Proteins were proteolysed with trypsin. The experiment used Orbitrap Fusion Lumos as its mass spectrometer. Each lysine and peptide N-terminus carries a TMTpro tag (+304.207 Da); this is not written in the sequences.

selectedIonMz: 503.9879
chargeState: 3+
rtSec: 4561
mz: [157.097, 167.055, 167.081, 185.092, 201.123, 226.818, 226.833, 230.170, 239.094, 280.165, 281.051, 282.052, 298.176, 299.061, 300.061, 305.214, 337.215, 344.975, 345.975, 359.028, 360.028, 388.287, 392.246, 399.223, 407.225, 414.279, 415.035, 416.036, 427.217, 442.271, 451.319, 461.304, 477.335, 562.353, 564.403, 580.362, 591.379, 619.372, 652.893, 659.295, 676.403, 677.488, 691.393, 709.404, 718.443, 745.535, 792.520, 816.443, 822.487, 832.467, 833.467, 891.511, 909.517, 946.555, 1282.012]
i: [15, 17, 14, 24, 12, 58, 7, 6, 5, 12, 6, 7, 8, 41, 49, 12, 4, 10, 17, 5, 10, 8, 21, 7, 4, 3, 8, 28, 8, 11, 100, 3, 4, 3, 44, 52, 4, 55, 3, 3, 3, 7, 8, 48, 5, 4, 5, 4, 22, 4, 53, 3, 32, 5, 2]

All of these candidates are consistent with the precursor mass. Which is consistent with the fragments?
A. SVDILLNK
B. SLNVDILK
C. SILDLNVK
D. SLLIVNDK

SLNVDILK, candidate B. How many b and y ions does each candidate match? 2 for A, 9 for B, 2 for C and 2 for D.

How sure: confident
Interpreted peaks:
tag ion: 305.214
b1: 392.246
y1: 451.319
a2: 477.335
y2: 564.403
a3: 591.379
b3: 619.372
y3: 677.488
b4: 718.443
y4: 792.520
b5-NH3: 816.443
b5: 833.467
b6: 946.555